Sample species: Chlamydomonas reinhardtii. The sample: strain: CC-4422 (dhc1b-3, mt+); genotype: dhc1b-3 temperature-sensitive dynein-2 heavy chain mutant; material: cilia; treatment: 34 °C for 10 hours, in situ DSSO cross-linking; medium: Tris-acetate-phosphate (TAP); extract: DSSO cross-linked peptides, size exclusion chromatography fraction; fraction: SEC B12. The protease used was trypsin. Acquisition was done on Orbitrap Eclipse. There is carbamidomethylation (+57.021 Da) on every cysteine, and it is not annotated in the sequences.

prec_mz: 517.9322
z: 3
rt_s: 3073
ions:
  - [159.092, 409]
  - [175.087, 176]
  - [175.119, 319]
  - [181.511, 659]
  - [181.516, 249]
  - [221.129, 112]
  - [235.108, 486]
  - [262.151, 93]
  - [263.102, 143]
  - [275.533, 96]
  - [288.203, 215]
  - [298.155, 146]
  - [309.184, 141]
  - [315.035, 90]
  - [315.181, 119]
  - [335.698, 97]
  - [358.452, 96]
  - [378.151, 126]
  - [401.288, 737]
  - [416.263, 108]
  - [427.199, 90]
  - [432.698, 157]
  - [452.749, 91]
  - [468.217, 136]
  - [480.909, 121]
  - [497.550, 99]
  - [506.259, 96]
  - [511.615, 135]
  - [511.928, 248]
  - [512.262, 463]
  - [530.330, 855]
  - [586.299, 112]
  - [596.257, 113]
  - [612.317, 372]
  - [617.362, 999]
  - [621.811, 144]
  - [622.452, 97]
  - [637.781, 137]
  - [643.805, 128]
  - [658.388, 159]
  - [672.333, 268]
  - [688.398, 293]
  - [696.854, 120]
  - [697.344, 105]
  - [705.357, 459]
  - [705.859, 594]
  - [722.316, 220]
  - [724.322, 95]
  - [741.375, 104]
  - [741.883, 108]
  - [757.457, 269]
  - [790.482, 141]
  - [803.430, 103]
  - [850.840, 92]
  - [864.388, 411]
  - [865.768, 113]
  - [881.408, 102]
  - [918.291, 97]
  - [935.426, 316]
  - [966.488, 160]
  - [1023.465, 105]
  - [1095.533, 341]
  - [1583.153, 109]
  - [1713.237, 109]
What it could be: {"AAWKEYDASELLR": "99%"}
Mods: none; Chemical formula: C70H106N18O22; Mass error: +1.2 ppm; Explained intensity: 53%; Cleavages seen: 11 of 12; From protein: S-formylglutathione hydrolase (CHLRE_03g158800v5, A0A2K3DW83); Protein positions: 208-220; Species: Chlamydomonas reinhardtii; Measured neutral mass: 1550.775 Da; Order not shown by the fragments: none
Fragment assignments: 159.092 Imm-W | 175.119 y1 | 288.203 y2 | 309.184 y5++ | 315.181 int. WK | 335.698 y6-H2O++ | 401.288 y3 | 432.698 b7++ | 468.217 b8++ | 511.928 parent-H2O+++ | 530.330 y4 | 586.299 b5 | 612.317 y10++ | 617.362 y5 | 688.398 y6 | 705.357 y11++ | 705.859 y11++ isotope | 803.430 y7 | 864.388 b7 | 935.426 b8 | 966.488 y8 | 1095.533 y9